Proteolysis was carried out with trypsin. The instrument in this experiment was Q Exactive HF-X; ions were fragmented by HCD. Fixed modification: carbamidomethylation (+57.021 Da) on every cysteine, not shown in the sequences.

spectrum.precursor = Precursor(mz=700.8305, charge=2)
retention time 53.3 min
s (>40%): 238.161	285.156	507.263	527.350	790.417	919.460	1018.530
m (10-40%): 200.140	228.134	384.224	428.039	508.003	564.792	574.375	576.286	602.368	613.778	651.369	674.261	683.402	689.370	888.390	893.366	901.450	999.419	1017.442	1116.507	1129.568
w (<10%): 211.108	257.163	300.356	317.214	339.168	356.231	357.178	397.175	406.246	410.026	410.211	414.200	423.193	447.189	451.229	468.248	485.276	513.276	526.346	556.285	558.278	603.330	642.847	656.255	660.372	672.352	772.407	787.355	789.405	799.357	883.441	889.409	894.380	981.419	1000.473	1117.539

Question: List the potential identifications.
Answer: GVQVETIS[Phospho]PGDGR[Label:13C(6)] (prob. 99%)

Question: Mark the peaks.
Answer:
int VQ-CO 200.14
int VQ 228.13
y2 238.16
a3 257.16
b3 285.16
int QVE-H2O 339.17
a4 356.23
int QVE 357.18
b4 384.22
y4 410.21
a5 485.28
y5 507.26
b5 513.28
y6-H3PO4 576.29
y11-H2O^2 613.78
y6-H2O 656.26
y6 674.26
y7-H3PO4 689.37
y7 787.36
y8-H3PO4 790.42
y8 888.39
y9-H3PO4 919.46
y9-H2O 999.42
y9 1017.44
y10-H3PO4 1018.53
y10 1116.51

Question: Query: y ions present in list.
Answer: y2, y4, y5, y6, y7, y8, y9 and y10.

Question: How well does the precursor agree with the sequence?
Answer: Theory gives m/z 700.8293; the error is then +1.7 ppm.

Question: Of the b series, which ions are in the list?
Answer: b3, b4 and b5.

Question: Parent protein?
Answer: Peptidyl-prolyl cis-trans isomerase FKBP1A (FKBP1A, P62942), residues 2 to 14.